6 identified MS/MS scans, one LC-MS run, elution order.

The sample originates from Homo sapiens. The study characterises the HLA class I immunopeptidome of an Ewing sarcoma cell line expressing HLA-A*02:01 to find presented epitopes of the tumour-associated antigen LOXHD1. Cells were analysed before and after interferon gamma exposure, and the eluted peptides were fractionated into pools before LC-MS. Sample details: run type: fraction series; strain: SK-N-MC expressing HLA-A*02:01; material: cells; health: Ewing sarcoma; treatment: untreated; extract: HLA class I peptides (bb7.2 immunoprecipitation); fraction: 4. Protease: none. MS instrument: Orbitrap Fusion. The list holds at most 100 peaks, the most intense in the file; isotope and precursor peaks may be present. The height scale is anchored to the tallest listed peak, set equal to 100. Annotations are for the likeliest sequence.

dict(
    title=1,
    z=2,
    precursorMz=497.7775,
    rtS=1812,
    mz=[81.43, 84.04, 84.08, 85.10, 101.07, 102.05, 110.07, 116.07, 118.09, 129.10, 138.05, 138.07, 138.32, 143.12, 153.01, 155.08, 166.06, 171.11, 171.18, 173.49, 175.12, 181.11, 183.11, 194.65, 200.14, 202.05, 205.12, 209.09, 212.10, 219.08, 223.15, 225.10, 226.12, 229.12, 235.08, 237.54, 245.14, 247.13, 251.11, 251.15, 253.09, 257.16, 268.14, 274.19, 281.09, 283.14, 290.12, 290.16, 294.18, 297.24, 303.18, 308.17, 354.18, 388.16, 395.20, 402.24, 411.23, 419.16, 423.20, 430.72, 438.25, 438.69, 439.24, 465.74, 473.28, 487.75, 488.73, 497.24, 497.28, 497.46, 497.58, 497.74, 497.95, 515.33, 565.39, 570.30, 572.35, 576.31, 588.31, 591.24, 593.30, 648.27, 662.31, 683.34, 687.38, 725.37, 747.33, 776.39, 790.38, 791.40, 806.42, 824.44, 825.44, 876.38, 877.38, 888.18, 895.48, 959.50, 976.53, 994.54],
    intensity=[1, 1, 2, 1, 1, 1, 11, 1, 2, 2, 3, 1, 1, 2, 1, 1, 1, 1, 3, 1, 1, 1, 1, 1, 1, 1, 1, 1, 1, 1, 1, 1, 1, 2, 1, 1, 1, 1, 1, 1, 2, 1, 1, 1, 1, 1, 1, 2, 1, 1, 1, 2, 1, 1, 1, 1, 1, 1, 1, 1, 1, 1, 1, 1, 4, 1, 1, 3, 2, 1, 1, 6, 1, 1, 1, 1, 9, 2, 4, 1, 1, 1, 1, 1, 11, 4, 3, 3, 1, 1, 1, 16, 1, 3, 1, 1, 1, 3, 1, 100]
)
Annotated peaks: 118.09 y1 +V, 274.19 y2 +R, 402.24 y3 +Q, 515.33 y4 +I, 572.35 y5 +G, 687.38 y6 +D, 824.44 y7 +H, 171.11 b2 +GL, 308.17 b3 +H, 423.20 b4 +D, 212.10 b4^2, 593.30 b6 +GI, 439.24 b8^2 +QR, 257.16 y2-17, 806.42 y7-18, 290.16 b3-18, 430.72 b8-17^2, 143.12 a2, 395.20 a4, 994.54 parent, 84.04 Imm-Q-17, 101.07 Imm-Q, 110.07 Imm-H, 825.44 y7 iso1
Candidate: GLHDGIQRV
Estimated probability: 99%

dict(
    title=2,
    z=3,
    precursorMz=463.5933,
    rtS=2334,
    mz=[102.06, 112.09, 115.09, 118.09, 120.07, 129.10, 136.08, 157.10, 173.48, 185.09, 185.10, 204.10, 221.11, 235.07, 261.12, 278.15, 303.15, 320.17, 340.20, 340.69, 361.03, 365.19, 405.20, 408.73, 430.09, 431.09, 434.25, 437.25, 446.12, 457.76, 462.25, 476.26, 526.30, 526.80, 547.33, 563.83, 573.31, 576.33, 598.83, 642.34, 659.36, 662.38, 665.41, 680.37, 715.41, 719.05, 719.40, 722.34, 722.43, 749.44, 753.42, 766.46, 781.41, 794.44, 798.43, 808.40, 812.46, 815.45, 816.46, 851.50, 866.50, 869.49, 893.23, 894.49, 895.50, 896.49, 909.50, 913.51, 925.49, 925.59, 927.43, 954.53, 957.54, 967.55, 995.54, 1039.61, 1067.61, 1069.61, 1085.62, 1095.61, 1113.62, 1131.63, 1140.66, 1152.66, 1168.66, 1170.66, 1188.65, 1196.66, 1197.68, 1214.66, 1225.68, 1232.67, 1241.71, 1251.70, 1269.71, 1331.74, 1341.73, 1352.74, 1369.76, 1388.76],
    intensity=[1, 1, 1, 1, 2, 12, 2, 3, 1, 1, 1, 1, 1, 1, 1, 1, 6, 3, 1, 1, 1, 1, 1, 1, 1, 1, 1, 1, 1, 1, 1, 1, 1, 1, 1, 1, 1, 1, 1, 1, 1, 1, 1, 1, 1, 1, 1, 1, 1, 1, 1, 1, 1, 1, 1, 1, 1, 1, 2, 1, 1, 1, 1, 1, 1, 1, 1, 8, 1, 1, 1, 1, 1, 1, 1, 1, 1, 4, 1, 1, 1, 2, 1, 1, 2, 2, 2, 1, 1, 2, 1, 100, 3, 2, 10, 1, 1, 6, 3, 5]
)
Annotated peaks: 120.07 y1 +T, 221.11 y2 +T, 662.38 y6, 719.40 y7 +G, 816.46 y8 +P, 408.73 y8^2, 913.51 y9 +P, 1069.61 y10 +R, 1232.67 y11 +Y, 1331.74 y12 +V, 157.10 b2 +GV, 476.26 b4 +YR, 573.31 b5 +P, 954.53 b9, 1067.61 b10 +L, 1168.66 b11 +T, 1269.71 b12 +T, 102.06 y1-18, 895.50 y9-18, 896.49 y9-17, 526.30 y10-18^2, 526.80 y10-17^2, 1214.66 y11-18, 1251.70 b12-18, 129.10 a2, 1039.61 a10, 1140.66 a11, 1241.71 a12, 1388.76 parent, 320.17 YR internal, 112.09 Imm-R-17, 136.08 Imm-Y
Candidate: GVYRPPGARLTTT
Estimated probability: 99%

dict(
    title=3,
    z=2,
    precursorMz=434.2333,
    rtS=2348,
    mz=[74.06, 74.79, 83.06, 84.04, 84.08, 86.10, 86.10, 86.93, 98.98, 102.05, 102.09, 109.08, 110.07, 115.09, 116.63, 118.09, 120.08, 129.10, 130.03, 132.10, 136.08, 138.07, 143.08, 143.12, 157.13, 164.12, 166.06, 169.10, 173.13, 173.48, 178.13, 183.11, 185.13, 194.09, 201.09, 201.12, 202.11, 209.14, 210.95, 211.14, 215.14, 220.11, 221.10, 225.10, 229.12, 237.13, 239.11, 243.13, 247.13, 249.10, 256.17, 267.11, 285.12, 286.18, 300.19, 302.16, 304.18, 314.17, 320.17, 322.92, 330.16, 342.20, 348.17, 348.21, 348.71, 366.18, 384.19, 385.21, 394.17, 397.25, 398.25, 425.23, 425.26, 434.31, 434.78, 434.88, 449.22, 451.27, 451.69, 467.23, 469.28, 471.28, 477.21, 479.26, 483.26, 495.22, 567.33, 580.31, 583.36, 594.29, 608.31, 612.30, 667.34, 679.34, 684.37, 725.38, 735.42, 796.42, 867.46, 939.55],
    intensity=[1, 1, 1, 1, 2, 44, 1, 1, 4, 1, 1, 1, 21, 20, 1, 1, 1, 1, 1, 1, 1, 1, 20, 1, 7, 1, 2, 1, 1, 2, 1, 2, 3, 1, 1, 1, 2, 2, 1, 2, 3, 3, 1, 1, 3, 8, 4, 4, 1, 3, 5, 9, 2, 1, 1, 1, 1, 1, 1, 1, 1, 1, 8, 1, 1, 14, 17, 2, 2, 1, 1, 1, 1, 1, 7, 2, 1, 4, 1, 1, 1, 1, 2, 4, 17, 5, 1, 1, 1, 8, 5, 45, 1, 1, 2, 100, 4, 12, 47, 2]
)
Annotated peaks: 118.09 y1 +V, 247.13 y2 +E, 384.19 y3 +H, 483.26 y4 +V, 612.30 y5 +E, 725.38 y6 +I, 796.42 y7 +A, 143.08 b2 +AA, 256.17 b3 +I, 385.21 b4 +E, 229.12 y2-18, 366.18 y3-18, 594.29 y5-18, 115.09 a2, 425.23 parent-18^2, 867.46 parent, 157.13 AI-28 internal, 185.13 AI internal, 209.14 VH-28 internal, 215.14 IE-28 internal, 237.13 VH internal, 239.11 HE-28 internal, 243.13 IE internal, 249.10 HE-18 internal, 267.11 HE internal, 314.17 AIE internal, 342.20 IEV internal, 479.26 IEVH internal, 495.22 EVHE internal, 84.04 Imm-E-18, 86.10 Imm-L/I, 102.05 Imm-E, 110.07 Imm-H
Candidate: AAIEVHEV
Estimated probability: 99%

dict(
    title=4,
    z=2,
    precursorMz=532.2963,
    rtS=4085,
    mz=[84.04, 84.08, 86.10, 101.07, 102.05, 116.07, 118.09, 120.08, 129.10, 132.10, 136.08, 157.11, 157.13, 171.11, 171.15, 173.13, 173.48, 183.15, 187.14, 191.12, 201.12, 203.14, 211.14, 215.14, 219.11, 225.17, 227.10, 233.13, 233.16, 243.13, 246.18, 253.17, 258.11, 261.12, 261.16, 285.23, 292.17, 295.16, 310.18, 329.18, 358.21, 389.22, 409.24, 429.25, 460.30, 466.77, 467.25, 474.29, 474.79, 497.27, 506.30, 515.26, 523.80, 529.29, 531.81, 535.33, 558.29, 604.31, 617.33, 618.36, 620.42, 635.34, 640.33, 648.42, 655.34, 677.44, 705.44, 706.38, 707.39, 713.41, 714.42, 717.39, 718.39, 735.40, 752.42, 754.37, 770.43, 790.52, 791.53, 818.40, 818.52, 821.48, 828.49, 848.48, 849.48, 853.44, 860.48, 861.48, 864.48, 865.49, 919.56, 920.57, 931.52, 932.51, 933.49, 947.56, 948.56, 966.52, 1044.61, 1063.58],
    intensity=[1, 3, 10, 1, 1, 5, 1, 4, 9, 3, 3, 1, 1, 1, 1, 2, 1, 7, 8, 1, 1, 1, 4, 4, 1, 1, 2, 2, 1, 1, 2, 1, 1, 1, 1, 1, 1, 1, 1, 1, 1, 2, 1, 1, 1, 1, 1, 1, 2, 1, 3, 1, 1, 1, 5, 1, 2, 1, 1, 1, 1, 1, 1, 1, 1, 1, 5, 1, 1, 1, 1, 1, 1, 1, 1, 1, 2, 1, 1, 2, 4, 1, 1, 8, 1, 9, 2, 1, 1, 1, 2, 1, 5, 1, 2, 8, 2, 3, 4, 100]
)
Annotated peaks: 118.09 y1 +V, 246.18 y2 +K, 409.24 y3 +Y, 506.30 y4 +P, 635.34 y5 +E, 706.38 y6 +A, 853.44 y7 +F, 966.52 y8 +L, 211.14 b2 +PL, 358.21 b3 +F, 429.25 b4 +A, 558.29 b5 +E, 655.34 b6 +P, 818.40 b7 +Y, 617.33 y5-18, 183.15 a2, 1063.58 parent, 389.22 PYK internal, 84.04 Imm-E-18, 84.08 Imm-K-17, 86.10 Imm-L/I, 102.05 Imm-E, 120.08 Imm-F, 136.08 Imm-Y
Candidate: PLFAEPYKV
Estimated probability: 99%
Probable second peptide in the scan: TIIKEQFAL/2 at m/z 531.81, with 132.10 y1, 203.14 y2, 215.14 b2, 713.41 b6, 735.40 y6, 848.48 y7, 860.48 b7, 931.52 b8

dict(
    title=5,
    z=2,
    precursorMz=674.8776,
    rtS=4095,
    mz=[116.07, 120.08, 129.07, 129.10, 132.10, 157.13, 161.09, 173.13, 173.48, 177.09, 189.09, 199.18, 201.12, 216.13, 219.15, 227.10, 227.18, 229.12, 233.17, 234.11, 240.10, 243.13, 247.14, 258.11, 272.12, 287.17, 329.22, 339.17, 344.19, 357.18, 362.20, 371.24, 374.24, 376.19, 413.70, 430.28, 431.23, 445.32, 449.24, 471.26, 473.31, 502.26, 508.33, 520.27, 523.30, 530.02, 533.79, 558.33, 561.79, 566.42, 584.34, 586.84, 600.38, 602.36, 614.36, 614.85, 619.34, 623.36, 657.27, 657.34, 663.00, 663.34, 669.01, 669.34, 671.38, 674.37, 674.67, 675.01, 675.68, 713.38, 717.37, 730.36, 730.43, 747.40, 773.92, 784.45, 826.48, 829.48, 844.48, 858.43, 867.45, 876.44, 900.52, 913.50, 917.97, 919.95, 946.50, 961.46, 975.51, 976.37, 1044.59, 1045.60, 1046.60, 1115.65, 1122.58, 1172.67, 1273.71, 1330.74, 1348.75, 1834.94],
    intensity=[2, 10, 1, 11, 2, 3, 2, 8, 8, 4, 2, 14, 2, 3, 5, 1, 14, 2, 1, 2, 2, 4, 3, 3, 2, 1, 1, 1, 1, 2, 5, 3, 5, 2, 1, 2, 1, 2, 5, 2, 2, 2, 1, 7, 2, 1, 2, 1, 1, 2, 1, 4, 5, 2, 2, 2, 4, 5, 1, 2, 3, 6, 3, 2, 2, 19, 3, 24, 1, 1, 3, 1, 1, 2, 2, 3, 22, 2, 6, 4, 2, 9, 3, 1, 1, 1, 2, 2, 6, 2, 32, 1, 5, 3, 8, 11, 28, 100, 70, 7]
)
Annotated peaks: 177.09 y2 +TG, 234.11 y3 +G, 362.20 y4 +K, 449.24 y5 +S, 520.27 y6 +A, 619.34 y7 +V, 747.40 y8 +Q, 876.44 y9 +E, 975.51 y10 +V, 1122.58 y11 +F, 561.79 y11^2, 227.18 b2 +LL, 374.24 b3 +F, 473.31 b4 +V, 602.36 b5 +E, 829.48 b7 +QV, 900.52 b8 +A, 1115.65 b10 +SK, 558.33 b10^2, 1172.67 b11 +G, 586.84 b11^2, 1273.71 b12 +T, 344.19 y4-18, 431.23 y5-18, 502.26 y6-18, 858.43 y9-18, 584.34 b5-18, 713.38 b6-17, 199.18 a2, 445.32 a4, 1348.75 parent, 287.17 ASK internal, 339.17 VEQ-18 internal, 357.18 VEQ internal, 376.19 FVE internal, 120.08 Imm-F
Candidate: LLFVEQVASKGTG
Estimated probability: 99%

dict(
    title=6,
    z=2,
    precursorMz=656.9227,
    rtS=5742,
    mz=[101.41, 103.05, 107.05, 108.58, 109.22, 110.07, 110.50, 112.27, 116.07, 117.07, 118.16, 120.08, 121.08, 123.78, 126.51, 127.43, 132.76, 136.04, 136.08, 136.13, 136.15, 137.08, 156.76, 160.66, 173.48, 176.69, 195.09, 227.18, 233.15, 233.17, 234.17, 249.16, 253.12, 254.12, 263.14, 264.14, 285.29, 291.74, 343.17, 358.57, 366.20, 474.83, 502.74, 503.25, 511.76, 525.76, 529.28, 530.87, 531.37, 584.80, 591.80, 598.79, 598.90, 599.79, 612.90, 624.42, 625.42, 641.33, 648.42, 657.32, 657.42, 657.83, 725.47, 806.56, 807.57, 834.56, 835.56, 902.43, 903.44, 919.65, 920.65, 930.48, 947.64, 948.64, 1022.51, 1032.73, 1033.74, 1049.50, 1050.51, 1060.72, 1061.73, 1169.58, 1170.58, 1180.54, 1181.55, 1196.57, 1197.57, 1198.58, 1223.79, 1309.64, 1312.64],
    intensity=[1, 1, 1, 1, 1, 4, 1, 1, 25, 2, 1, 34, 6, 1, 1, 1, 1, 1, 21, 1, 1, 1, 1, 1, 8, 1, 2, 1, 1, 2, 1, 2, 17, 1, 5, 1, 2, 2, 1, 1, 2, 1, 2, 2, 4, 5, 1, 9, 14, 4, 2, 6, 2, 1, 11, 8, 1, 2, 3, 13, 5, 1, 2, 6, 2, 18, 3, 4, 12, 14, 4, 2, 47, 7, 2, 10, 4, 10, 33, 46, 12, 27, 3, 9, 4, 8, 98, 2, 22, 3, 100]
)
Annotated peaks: 253.12 y2 +YA, 366.20 y3 +L, 624.42 b6, 834.56 b8 +PL, 947.64 b9 +L, 1060.72 b10 +L, 530.87 b10^2, 1223.79 b11 +Y, 806.56 a8, 919.65 a9, 1032.73 a10, 136.08 Imm-Y, 137.08 Imm-Y iso1, 254.12 y2 iso1, 625.42 b6 iso1, 807.57 a8 iso1, 835.56 b8 iso1, 920.65 a9 iso1, 948.64 b9 iso1, 1033.74 a10 iso1, 1061.73 b10 iso1
Candidate: VLLRAAPLLLYA
Estimated probability: 90%